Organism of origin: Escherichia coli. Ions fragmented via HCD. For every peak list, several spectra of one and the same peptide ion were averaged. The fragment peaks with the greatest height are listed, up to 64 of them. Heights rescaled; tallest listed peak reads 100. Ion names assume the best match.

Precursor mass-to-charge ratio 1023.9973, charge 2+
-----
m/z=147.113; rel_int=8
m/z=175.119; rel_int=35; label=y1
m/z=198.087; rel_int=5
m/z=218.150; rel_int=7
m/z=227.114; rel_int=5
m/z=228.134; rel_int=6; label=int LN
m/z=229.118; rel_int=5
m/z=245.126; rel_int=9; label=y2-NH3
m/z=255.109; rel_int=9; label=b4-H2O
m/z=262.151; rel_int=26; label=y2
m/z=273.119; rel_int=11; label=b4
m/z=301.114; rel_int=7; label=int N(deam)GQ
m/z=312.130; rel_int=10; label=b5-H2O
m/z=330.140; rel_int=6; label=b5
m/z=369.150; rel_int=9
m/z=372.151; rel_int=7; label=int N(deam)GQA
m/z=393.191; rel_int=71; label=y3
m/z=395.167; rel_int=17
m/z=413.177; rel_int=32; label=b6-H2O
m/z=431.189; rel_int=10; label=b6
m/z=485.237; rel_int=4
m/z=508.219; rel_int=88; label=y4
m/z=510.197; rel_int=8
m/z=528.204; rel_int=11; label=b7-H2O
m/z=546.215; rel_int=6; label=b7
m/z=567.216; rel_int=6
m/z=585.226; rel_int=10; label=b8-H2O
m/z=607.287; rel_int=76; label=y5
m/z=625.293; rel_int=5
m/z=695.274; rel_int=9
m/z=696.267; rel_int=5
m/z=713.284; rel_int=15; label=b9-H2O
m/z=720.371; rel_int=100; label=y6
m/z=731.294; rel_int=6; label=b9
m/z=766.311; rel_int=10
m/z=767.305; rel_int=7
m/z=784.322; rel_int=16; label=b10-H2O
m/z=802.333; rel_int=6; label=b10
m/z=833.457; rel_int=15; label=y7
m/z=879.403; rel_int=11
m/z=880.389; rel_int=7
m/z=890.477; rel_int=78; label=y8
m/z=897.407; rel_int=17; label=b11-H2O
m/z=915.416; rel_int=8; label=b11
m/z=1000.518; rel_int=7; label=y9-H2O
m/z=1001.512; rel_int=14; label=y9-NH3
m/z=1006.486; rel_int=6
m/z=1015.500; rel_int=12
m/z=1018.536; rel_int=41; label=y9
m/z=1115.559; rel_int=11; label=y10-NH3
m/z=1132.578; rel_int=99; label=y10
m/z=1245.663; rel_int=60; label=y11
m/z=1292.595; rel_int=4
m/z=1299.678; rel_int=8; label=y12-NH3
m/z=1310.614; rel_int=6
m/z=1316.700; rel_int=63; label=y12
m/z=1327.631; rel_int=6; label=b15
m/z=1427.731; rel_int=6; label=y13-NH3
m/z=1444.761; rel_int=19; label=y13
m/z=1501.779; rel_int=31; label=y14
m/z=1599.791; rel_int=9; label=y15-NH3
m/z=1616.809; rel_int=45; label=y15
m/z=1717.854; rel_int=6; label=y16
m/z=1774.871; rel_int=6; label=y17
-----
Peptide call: GGGTGTN(deam)GQALNQGIIVDMSR, probability 99%
Theoretical neutral mass: 2045.9800 Da | From protein: D-2-hydroxyglutarate dehydrogenase (ydiJ, P77748) | Position in protein: 85-105 | Organism: Escherichia coli